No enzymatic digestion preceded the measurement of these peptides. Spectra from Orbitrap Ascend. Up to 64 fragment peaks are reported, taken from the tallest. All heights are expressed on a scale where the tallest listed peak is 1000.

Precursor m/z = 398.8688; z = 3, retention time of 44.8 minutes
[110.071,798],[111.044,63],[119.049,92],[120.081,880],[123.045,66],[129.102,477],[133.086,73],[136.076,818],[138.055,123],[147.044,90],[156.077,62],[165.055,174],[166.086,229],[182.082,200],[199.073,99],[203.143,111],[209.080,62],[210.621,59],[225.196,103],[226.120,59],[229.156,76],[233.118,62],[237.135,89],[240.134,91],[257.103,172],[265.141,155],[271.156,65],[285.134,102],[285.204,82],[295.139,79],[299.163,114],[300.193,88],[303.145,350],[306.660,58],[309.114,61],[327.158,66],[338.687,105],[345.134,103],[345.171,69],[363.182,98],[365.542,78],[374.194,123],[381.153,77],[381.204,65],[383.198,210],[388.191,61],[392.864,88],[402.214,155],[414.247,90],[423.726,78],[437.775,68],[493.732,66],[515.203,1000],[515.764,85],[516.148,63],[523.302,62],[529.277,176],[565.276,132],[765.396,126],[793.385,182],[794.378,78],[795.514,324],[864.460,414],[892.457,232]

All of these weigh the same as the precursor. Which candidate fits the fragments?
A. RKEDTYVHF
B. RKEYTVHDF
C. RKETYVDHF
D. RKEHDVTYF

(A)
Match counts for b and y ions: 10 for A, 3 for B, 5 for C and 5 for D.

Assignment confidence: high
Interpreted peaks: {"166.086": "y1", "303.145": "y2", "402.214": "y3", "565.276": "y4", "285.204": "b2", "414.247": "b3", "529.277": "b4", "265.141": "b4^2", "793.385": "b6", "892.457": "b7", "285.134": "y2-H2O", "306.660": "b5-H2O^2", "388.191": "b6-H2O^2", "864.460": "a7", "392.864": "precursor-H2O^3", "237.135": "internal VH", "110.071": "imm(H)", "120.081": "imm(F)", "136.076": "imm(Y)"}